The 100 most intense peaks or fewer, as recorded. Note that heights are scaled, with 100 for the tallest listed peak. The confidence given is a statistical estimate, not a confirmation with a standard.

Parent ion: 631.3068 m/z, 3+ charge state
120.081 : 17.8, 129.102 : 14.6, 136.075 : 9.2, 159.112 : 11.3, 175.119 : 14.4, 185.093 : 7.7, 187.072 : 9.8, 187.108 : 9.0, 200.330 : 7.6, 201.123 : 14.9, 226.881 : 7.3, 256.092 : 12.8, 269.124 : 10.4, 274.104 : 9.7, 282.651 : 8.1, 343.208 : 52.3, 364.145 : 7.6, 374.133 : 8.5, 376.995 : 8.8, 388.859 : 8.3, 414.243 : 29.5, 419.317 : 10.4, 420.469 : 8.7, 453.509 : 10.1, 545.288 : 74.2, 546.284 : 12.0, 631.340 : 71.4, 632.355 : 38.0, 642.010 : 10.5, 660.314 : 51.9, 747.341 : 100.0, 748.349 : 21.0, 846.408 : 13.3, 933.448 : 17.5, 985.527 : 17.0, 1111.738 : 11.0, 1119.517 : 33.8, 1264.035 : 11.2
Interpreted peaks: 175.119 = y1, 343.208 = y3, 414.243 = y4, 545.288 = y5, 747.341 = y7, 846.408 = y8, 933.448 = y9, 1119.517 = y11, 187.108 = b2, 660.314 = b7, 159.112 = a2, 187.072 = internal DA, 201.123 = internal SI, 256.092 = internal SDA-H2O, 274.104 = internal SDA, 748.349 = y7 13C
Candidate peptides:
  VSDASISLGESVSDMAPAR (99%)
Formula: C77H130N22O31S
Monoisotopic mass: 1890.8993 Da
Explained intensity: 60%
Source protein: Gamma-tubulin complex component 6 (TUBGCP6, Q96RT7)
Position in protein: 1164-1182
Order taken from the database: V1-S2, D3-S7, G9-E10, S13-D14, P17-A18

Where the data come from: Sample from Homo sapiens. Fragmentation by HCD.